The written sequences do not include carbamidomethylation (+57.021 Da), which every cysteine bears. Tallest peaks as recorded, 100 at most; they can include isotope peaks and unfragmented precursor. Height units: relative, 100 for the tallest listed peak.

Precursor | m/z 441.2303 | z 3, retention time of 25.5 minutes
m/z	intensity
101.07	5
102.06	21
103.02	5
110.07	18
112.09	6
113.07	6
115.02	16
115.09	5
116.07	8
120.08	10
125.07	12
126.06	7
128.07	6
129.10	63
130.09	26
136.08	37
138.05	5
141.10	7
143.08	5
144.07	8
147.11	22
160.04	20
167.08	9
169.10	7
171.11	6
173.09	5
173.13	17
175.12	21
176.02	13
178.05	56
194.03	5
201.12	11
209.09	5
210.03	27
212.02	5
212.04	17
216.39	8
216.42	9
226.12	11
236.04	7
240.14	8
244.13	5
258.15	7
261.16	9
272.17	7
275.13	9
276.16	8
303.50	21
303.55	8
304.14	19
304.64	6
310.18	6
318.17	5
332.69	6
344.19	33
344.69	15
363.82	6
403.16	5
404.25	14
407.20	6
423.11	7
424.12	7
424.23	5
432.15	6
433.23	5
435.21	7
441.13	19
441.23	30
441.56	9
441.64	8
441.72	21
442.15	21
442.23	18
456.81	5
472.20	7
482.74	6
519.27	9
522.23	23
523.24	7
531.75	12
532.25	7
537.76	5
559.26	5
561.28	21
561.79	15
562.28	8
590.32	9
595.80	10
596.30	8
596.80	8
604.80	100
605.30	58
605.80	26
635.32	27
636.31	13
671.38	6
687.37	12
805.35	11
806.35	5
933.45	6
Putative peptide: LSYRDPADKEK
Certainty: 99%
Formula: C57H92N16O20
Calculated monoisotopic mass: 1320.6674 Da
Precursor error: +1.3 ppm
Cleavages seen: 8 of 10
Protein: Threonine--tRNA ligase (thrS, A0ABT6TCU4)
Protein positions: 424-434
Peak identities: 102.06 = E immonium; 112.09 = R-NH3 immonium; 129.10 = y1-H2O; 130.09 = y1-NH3; 136.08 = Y immonium; 147.11 = y1; 173.13 = a2; 201.12 = b2; 258.15 = y2-H2O; 276.16 = y2; 318.17 = b5++; 344.19 = y6++; 344.69 = y6++ iso1; 404.25 = y3; 441.23 = precursor+++; 441.56 = precursor+++ iso1; 519.27 = y4; 522.23 = internal-SYRD; 523.24 = internal-SYRD iso1; 532.25 = internal-YRDP; 561.28 = y9++; 561.79 = y9++ iso1; 562.28 = y9++ iso2; 590.32 = y5; 595.80 = y10-H2O++; 596.30 = y10-H2O++ iso1; 596.80 = y10-H2O++ iso2; 604.80 = y10++; 605.30 = y10++ iso1; 605.80 = y10++ iso2; 635.32 = b5; 687.37 = y6

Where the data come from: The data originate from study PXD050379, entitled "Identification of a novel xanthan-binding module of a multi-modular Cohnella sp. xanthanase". The sample material stems from Cohnella sp. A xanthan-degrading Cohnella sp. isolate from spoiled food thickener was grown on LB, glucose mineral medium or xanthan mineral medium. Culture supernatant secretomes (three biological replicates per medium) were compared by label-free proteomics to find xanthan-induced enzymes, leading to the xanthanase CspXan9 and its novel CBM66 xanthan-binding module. Conditions of this sample: strain: 56 VKM B-36720; genome: JAZDQE000000000; material: culture supernatant (secretome); extract: in-gel tryptic digest. Digest: trypsin. Acquired on Q Exactive HF with HCD.